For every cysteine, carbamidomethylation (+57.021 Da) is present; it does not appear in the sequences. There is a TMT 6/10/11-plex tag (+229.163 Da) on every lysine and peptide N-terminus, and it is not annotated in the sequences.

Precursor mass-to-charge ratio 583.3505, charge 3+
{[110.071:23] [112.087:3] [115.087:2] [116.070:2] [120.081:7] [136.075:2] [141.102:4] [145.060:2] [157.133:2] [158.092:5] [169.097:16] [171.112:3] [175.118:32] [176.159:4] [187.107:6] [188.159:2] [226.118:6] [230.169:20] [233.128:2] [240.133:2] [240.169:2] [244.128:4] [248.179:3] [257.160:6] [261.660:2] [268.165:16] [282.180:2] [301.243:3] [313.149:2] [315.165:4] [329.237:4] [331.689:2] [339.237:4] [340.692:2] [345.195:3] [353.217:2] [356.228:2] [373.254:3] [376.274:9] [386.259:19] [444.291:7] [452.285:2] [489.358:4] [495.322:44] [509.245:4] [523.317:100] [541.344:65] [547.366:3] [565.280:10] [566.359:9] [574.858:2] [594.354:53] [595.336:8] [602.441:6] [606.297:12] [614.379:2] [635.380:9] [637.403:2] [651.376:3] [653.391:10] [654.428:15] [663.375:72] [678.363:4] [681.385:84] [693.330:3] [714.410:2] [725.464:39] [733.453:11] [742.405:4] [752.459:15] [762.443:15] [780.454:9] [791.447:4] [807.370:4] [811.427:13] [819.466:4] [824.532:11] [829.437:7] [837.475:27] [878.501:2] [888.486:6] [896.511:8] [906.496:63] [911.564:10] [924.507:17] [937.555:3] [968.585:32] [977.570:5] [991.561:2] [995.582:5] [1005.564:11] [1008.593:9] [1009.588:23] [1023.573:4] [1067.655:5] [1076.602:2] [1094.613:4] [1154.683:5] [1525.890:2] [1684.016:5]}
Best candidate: VGHASVGSVALPAVVR
Confidence in the match: 99%
Modifications: only the fixed ones; Calculated monoisotopic mass: 1747.0307 Da; Mass error: -0.6 ppm; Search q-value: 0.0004; Species: Nematostella vectensis; Residues whose order the peaks leave open: none
Identified fragments: {"imm. H": 110.07, "imm. R-NH3": 112.09, "int. PA-CO": 141.10, "int. GS": 145.06, "y1-NH3": 158.09, "int. PA": 169.10, "int. VA": 171.11, "y1": 175.12, "int. SV": 187.11, "int. SVG-H2O": 226.12, "whole tag": 230.17, "int. SVG": 244.13, "y2-NH3": 257.16, "int. PAV": 268.17, "int. ALP": 282.18, "a1": 301.24, "int. ASVG": 315.17, "b1": 329.24, "int. ALPA": 353.22, "y3-NH3": 356.23, "y3": 373.25, "b2": 386.26, "y4": 444.29, "a3": 495.32, "b3": 523.32, "y5": 541.34, "a4": 566.36, "b4": 594.35, "y6-NH3": 637.40, "a5": 653.39, "y6": 654.43, "b5-H2O": 663.38, "b5": 681.39, "y7": 725.46, "a6": 752.46, "b6-H2O": 762.44, "b6": 780.45, "b7-H2O": 819.47, "y8": 824.53, "b7": 837.48, "a8": 896.51, "b8-H2O": 906.50, "y9": 911.56, "b8": 924.51, "y10": 968.59, "a9": 995.58, "b9-H2O": 1005.56, "b9": 1023.57, "y11": 1067.66, "b10-H2O": 1076.60, "b10": 1094.61, "y12": 1154.68}

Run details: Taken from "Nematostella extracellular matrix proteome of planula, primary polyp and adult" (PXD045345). The origin of the sample is Nematostella vectensis. The sample: material: decellularized mesoglea (extracellular matrix). Digestion protease: trypsin. Source instrument: Q Exactive.